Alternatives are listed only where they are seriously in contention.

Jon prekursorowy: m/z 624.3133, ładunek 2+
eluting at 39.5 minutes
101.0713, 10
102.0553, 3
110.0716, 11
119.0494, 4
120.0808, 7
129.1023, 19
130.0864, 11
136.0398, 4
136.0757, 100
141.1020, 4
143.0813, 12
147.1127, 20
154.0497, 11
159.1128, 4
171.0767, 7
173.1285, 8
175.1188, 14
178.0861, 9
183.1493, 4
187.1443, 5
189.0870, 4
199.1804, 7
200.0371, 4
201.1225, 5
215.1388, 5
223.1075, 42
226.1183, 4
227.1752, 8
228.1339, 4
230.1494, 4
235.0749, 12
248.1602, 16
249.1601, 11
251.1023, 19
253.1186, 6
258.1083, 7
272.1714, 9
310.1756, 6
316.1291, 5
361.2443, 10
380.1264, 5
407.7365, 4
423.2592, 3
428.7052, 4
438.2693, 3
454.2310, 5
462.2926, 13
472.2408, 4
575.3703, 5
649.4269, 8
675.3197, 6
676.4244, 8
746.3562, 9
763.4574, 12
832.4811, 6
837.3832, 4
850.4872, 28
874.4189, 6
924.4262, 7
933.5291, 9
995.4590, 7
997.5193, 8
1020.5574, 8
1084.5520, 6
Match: YSM(+15.99)SSTLTLTK (confident)
Formula: C53H90N12O20S
Matched intensity: 61%
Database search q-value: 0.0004
Measured neutral mass: 1246.612 Da
Specificity: one end was not made by the enzyme
Order not shown by the fragments: none
Fragment ions: 136.0757 (immonium Y), 223.1075 (a(2)), 850.4872 (y(8)), 147.1127 (y(1)), 251.1023 (b(2)), 129.1023 (y(1)-H2O), 248.1602 (y(2)), 462.2926 (y(4)), 763.4574 (y(7)), 235.0749 (internal SM(+15.99)), 130.0864 (y(1)-NH3), 361.2443 (y(3)), 933.5291 (y(9)-CH4SO), 1020.5574 (y(10)-CH4SO), 676.4244 (y(6)), 997.5193 (y(9)), 171.0767 (internal ST-H2O), 832.4811 (y(8)-H2O), 1084.5520 (y(10)), 380.1264 (b(3)-H2O), 215.1388 (internal TL), 575.3703 (y(5)), 187.1443 (internal TL-CO), 230.1494 (y(2)-H2O), 189.0870 (internal ST)

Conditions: In terms of species, the sample is from Drosophila melanogaster. Proteolysis: trypsin. The measurements used Q Exactive as the mass spectrometer and HCD for fragmentation.